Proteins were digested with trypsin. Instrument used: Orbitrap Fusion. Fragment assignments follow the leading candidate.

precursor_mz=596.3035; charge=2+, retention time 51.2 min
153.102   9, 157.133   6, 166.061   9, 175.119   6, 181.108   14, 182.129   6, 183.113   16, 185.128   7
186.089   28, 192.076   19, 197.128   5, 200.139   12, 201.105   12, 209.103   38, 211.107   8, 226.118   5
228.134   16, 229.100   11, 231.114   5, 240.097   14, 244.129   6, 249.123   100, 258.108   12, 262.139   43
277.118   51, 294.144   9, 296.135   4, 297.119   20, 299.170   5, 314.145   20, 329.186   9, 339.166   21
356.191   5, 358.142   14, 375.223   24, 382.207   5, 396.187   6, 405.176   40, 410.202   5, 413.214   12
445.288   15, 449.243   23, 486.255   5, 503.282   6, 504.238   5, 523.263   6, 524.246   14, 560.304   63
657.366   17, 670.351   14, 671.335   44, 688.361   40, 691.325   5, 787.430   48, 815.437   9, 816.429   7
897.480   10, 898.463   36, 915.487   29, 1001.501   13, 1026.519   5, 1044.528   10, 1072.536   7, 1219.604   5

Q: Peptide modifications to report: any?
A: No, none.

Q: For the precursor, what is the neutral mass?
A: Applying (m/z − 1.00728) × 2 yields 1190.592 Da.

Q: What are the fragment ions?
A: 262.139: y2 +DK; 375.223: y3 +I; 503.282: y4 +Q; 560.304: y5 +G; 688.361: y6 +Q; 787.430: y7 +V; 915.487: y8 +Q; 1044.528: y9 +E; 277.118: b2 +FE; 405.176: b3 +Q; 244.129: y2-H2O; 486.255: y4-NH3; 670.351: y6-H2O; 671.335: y6-NH3; 897.480: y8-H2O; 898.463: y8-NH3; 449.243: y8-H2O(2+); 1026.519: y9-H2O; 249.123: a2; 186.089: internal QG; 200.139: internal QV-CO; 228.134: internal QV; 240.097: internal EQ-H2O; 258.108: internal EQ; 299.170: internal GQI; 314.145: internal QGQ; 356.191: internal QVQ; 413.214: internal QVQG

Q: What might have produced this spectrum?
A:
* FEQVQGQIDK (confidence 99%)
Further peaks fit a co-eluting peptide: AHPMEFAGESAPDKAAR [z=3] - 175.119: y1; 209.103: b2; 445.288: y4; 657.366: y6; 815.437: y8; 1001.501: y10; 1072.536: y11; 1219.604: y12